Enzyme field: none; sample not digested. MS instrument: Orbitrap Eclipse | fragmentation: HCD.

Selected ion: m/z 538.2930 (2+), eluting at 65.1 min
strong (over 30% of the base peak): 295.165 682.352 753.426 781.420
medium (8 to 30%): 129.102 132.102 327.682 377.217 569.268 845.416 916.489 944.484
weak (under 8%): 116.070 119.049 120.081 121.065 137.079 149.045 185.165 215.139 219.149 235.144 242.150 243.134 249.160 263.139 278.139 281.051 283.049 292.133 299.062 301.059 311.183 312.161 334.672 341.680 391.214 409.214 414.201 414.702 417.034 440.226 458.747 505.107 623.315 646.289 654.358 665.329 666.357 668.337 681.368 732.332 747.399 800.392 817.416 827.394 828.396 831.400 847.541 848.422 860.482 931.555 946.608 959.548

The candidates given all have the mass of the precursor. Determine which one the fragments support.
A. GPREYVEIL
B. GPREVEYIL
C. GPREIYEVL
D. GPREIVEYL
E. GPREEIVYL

Candidate E. The matched b and y ions number 5 for A, 7 for B, 5 for C, 7 for D and 10 for E.

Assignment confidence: confident
Peak assignments:
m/z 132.10: y1
m/z 215.14: internal-EI-CO
m/z 235.14: internal-VY-CO
m/z 243.13: internal-EI
m/z 263.14: internal-VY
m/z 295.17: y2
m/z 311.18: b3
m/z 341.68: b6²⁺
m/z 391.21: b7²⁺
m/z 440.23: b4
m/z 569.27: b5
m/z 654.36: a6
m/z 665.33: b6-NH3
m/z 682.35: b6
m/z 747.40: y6-H2O
m/z 753.43: a7
m/z 781.42: b7
m/z 916.49: a8
m/z 944.48: b8